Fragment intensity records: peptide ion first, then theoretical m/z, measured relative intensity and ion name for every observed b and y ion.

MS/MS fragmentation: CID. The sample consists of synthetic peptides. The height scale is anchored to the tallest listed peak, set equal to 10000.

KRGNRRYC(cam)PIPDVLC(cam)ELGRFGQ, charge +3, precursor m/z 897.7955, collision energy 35
285.203 ... 206 = b_2
351.166 ... 103 = y_3
384.739 ... 309 = b_6²⁺
456.268 ... 619 = b_4
466.270 ... 206 = b_7²⁺
483.727 ... 103 = y_8²⁺
507.267 ... 103 = y_4
564.289 ... 309 = y_5
594.812 ... 412 = b_9²⁺
612.369 ... 412 = b_5
647.316 ... 103 = y_11²⁺
651.354 ... 515 = b_10²⁺
677.373 ... 1959 = y_6
695.843 ... 206 = y_12²⁺
699.880 ... 412 = b_11²⁺
752.385 ... 412 = y_13²⁺
757.394 ... 8765 = b_12²⁺
768.470 ... 412 = b_6
800.911 ... 309 = y_14²⁺
806.416 ... 1237 = y_7
863.470 ... 1031 = b_14²⁺
880.927 ... 3813 = y_15²⁺
931.533 ... 309 = b_7
943.485 ... 206 = b_15²⁺
962.458 ... 515 = y_16²⁺
966.446 ... 619 = y_8
1008.007 ... 619 = b_16²⁺
1040.509 ... 1547 = y_17²⁺
1064.549 ... 206 = b_17²⁺
1079.530 ... 928 = y_9
1091.564 ... 206 = b_8
1093.059 ... 515 = b_18²⁺
1118.559 ... 1443 = y_18²⁺
1175.581 ... 206 = y_19²⁺
1178.599 ... 10000 = y_10
1188.617 ... 206 = b_9
1204.092 ... 1443 = y_20²⁺
1244.644 ... 206 = b_20²⁺
1273.155 ... 1443 = b_21²⁺
1282.142 ... 206 = y_21²⁺
1293.626 ... 103 = y_11
1390.678 ... 1340 = y_12
1600.815 ... 309 = y_14
1923.909 ... 103 = y_16

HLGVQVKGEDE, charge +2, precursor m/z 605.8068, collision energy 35
251.150 ... 4500 = b_2
263.087 ... 900 = y_2
308.172 ... 300 = b_3
392.130 ... 100 = y_3
407.240 ... 1400 = b_4
410.245 ... 300 = b_8²⁺
449.151 ... 500 = y_4
474.767 ... 2000 = b_9²⁺
480.735 ... 200 = y_9²⁺
532.280 ... 6401 = b_10²⁺
535.299 ... 1300 = b_5
537.277 ... 1100 = y_10²⁺
577.246 ... 2000 = y_5
634.367 ... 2300 = b_6
676.315 ... 900 = y_6
762.462 ... 2000 = b_7
804.373 ... 1200 = y_7
903.442 ... 700 = y_8
948.526 ... 400 = b_9
960.463 ... 10000 = y_9
1063.553 ... 200 = b_10
1073.547 ... 1700 = y_10

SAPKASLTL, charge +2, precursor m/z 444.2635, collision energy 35
132.102 ... 200 = y_1
159.076 ... 500 = b_2
233.150 ... 300 = y_2
365.229 ... 10000 = y_7²⁺
378.716 ... 500 = b_8²⁺
655.377 ... 400 = b_7
729.451 ... 2000 = y_7
756.425 ... 1000 = b_8

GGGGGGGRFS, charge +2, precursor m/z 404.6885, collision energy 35
172.072 ... 200 = b_3
229.093 ... 600 = b_4
253.118 ... 400 = y_2
286.115 ... 800 = b_5
290.646 ... 300 = y_6²⁺
319.156 ... 300 = y_7²⁺
343.136 ... 500 = b_6
347.667 ... 2400 = y_8²⁺
352.167 ... 1300 = b_9²⁺
376.178 ... 10000 = y_9²⁺
466.241 ... 800 = y_4
523.262 ... 1400 = y_5
556.259 ... 600 = b_8
580.284 ... 1500 = y_6
637.305 ... 600 = y_7
694.327 ... 300 = y_8
703.327 ... 500 = b_9